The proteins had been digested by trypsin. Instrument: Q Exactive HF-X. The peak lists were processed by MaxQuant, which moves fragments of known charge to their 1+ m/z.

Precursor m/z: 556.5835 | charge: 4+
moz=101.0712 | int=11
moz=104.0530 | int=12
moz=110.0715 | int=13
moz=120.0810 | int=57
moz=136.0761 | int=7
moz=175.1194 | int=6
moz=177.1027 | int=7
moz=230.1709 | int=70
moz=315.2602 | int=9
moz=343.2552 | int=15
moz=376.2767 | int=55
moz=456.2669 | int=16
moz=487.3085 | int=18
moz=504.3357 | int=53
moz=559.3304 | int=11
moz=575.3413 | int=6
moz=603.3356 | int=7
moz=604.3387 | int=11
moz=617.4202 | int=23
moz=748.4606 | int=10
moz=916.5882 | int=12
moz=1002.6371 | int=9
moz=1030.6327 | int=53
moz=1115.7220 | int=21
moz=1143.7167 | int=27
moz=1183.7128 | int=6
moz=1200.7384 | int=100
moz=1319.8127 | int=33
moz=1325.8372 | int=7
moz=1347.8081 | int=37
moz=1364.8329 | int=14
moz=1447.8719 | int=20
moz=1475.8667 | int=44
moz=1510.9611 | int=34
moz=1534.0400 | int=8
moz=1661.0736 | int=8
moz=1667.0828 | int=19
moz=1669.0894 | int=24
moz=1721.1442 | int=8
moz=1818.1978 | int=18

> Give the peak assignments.
101.0712 (Imm-Q) | 104.0530 (Imm-M) | 120.0810 (Imm-F) | 230.1709 (intact tag) | 315.2602 (a1) | 343.2552 (b1) | 376.2767 (y1) | 487.3085 (y2-NH3) | 504.3357 (y2) | 559.3304 (b3) | 617.4202 (y3) | 748.4606 (y4) | 916.5882 (b4) | 1002.6371 (a5) | 1030.6327 (b5) | 1115.7220 (a6) | 1143.7167 (b6) | 1183.7128 (b7-NH3) | 1200.7384 (b7) | 1319.8127 (a8) | 1347.8081 (b8) | 1447.8719 (a9) | 1475.8667 (b9)

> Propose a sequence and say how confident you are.
#1 (tmt)-LTDK(tmt)NLGFQMLQK(tmt) - 99%

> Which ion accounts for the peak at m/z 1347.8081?
m/z 1347.8081 represents b8, namely the first 8 residues (LTDKNLGF), charge 1+.